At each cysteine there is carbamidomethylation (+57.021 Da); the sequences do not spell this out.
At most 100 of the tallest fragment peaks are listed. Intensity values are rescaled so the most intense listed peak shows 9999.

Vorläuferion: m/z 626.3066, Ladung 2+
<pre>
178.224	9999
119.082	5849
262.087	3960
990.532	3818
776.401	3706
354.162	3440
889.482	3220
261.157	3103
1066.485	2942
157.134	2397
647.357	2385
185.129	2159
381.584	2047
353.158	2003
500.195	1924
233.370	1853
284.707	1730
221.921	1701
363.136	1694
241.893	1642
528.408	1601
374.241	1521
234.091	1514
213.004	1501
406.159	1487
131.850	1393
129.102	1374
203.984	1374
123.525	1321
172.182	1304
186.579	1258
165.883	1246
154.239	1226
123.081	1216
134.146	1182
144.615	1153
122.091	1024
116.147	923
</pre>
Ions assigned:
129.102,y1-H2O+
234.091,a2+
261.157,y2+
262.087,b2+
363.136,b3+
374.241,y3+
647.357,y5+
776.401,y6+
889.482,y7+
990.532,y8+
Proposed sequence: TCTLECLINK
Confidence in the match: 0.99
Competing matches: none
Mods: only the fixed ones
Elemental formula: C51H90N14O18S2
Theoretical neutral mass: 1250.5999 Da
Explained intensity: 31%
Observed mass: 1250.599 Da
Order not shown by the fragments: T1-C2, C6-L7, N9-K10

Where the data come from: The sample originates from Plasmodium berghei ANKA. Recorded for this sample: strain: ANKA. Digestion was done with trypsin. For these measurements the instrument was Orbitrap Fusion Lumos.